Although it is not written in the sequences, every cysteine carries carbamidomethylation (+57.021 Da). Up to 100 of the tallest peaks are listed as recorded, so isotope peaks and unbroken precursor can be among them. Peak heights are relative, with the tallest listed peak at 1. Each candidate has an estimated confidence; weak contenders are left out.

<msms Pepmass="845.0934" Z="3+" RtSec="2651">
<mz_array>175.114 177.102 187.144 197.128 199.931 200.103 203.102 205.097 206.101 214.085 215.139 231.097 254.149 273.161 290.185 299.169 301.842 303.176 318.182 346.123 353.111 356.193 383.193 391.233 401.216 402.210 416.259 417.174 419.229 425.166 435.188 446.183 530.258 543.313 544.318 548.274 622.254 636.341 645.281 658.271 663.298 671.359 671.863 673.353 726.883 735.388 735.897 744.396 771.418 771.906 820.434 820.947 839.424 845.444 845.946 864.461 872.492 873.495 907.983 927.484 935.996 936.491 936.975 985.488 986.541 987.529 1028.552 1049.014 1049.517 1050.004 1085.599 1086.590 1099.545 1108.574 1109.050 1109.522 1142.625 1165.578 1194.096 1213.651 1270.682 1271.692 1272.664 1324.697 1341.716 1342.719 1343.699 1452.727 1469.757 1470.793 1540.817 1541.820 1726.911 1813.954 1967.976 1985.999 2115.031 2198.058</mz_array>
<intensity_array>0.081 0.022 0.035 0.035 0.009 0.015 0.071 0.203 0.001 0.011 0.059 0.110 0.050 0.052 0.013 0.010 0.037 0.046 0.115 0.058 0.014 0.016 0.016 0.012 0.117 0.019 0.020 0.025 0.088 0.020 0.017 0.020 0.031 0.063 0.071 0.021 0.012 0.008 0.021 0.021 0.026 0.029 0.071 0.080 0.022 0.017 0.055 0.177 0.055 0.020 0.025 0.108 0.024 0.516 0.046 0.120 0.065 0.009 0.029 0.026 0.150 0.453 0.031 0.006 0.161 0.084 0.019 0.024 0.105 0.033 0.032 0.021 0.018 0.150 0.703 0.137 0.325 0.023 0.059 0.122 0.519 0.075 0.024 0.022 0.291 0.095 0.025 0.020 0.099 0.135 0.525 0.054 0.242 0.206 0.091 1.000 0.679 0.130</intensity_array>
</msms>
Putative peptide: FGITEDGSSVAQAGAGVNKAEQIQR (99%)
Molecular formula: C106H173N33O39 | Theoretical neutral mass: 2532.2568 Da | Mass error: +0.6 ppm | Intensity explained: 67% | Bond coverage: 22 of 24 | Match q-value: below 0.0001 | Protein match: RNA helicase (SMACR_06726, A0A8S8ZT59) | Location: 570-594 | Taxon: Sordaria macrospora | Order taken from the database: F1-G2, Q24-R25
Explained peaks: 1985.999 (y(20)) | 2115.031 (y(21)) | 1540.817 (y(15)) | 1270.682 (y(12)) | 1142.625 (y(10)) | 1341.716 (y(13)) | 1726.911 (y(17)) | 1813.954 (y(18)) | 205.097 (b(2)) | 744.396 (y(6)) | 986.541 (y(8)) | 935.996 (y(19)(2+)) | 2198.058 (y(22)-H2O) | 1213.651 (y(11)) | 401.216 (b(4)-H2O) | 318.182 (b(3)) | 231.097 (int(TE)) | 1049.517 (y(21)-NH3(2+)) | 1469.757 (y(14)) | 1342.719 (y(13)+i) | 1967.976 (y(20)-H2O) | 419.229 (b(4)) | 673.353 (y(5)) | 1271.692 (y(12)+i) | 203.102 (int(TE-CO)) | 544.318 (y(4)) | 872.492 (y(7)) | 543.313 (y(9)(2+)) | 215.139 (int(IT)) | 346.123 (int(TED)) | 1541.820 (y(15)+i) | 303.176 (y(2)) | 187.144 (int(IT-CO)) | 197.128 (int(IT-H2O)) | 1085.599 (y(9)) | 530.258 (b(5)-H2O) | 671.359 (y(13)(2+)) | 927.484 (y(19)-NH3(2+)) | 663.298 (b(6)) | 820.434 (y(16)(2+)) | 839.424 (prec-NH3(3+)) | 1049.014 (y(21)-H2O(2+)) | 177.102 (a(2)) | 1324.697 (y(13)-NH3) | 726.883 (y(14)-NH3(2+)) | 645.281 (b(6)-H2O) | 548.274 (b(5)) | 416.259 (y(3)) | 1452.727 (y(14)-NH3) | 1099.545 (y(22)-H2O(2+)) | 735.388 (y(14)(2+)) | 200.103 (int(AQ)) | 290.185 (a(3)) | 391.233 (a(4)) | 299.169 (int(VAQ)) | 873.495 (y(7)+i) | 206.101 (b(2)+i)

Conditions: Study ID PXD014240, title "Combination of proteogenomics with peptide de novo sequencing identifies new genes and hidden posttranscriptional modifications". Sample origin: Sordaria macrospora. Conditions of this sample: strain: R19027 (wild type); genotype: wild type; genome: PRJNA391581; material: mycelium; time: 7 days; medium: BMM liquid medium; method: trypsin digestion, pH 8. Protein digestion was performed with trypsin.